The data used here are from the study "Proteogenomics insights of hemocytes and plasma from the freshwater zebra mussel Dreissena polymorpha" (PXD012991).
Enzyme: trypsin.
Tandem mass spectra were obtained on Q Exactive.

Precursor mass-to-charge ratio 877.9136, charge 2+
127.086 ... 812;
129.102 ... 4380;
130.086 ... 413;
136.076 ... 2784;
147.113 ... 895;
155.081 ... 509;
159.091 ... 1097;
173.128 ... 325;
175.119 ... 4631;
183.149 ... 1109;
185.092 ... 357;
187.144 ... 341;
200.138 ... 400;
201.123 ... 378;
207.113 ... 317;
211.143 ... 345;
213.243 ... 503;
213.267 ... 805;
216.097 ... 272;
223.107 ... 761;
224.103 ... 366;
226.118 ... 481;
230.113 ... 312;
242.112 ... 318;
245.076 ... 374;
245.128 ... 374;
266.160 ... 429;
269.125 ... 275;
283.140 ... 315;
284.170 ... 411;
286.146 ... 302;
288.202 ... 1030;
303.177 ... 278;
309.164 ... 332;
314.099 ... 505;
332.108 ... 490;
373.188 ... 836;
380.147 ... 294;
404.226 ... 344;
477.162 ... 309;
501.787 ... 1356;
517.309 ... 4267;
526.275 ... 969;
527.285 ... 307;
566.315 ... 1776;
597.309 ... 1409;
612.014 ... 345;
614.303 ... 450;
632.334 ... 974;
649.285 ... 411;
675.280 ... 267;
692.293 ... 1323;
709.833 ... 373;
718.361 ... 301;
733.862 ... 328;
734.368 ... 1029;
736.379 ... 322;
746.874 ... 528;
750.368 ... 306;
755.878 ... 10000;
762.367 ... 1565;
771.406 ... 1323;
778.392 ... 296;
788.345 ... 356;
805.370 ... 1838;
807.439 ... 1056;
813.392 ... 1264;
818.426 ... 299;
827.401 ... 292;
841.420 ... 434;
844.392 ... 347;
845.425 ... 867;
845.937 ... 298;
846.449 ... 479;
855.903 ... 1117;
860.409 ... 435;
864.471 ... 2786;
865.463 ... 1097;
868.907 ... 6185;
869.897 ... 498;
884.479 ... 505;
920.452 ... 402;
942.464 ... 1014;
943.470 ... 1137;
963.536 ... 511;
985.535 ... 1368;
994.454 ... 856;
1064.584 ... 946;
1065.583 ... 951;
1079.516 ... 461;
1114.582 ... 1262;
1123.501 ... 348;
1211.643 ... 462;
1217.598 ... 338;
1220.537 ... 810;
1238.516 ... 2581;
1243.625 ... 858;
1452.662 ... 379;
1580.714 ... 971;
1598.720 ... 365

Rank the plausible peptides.
1. EDSYEETIRDLTQR, 99%

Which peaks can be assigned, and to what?
136.076 [Y immonium], 175.119 [y1], 230.113 [internal-TQ], 245.076 [b2], 286.146 [y2-NH3], 303.177 [y2], 314.099 [b3-H2O], 332.108 [b3], 380.147 [internal-SYE], 404.226 [y3], 477.162 [b4-H2O], 501.787 [y8²⁺], 517.309 [y4], 566.315 [y9²⁺], 632.334 [y5], 746.874 [y12-H2O²⁺], 755.878 [y12²⁺], 771.406 [y6-NH3], 813.392 [y13²⁺], 868.907 [parent-H2O²⁺], 985.535 [y8-NH3], 1114.582 [y9-NH3], 1123.501 [b9], 1238.516 [b10], 1243.625 [y10-NH3], 1452.662 [b12], 1580.714 [b13]

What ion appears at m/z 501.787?
m/z: 501.787 | Ion: y8²⁺ | Description: the last 8 residues (TIRDLTQR), charge 2+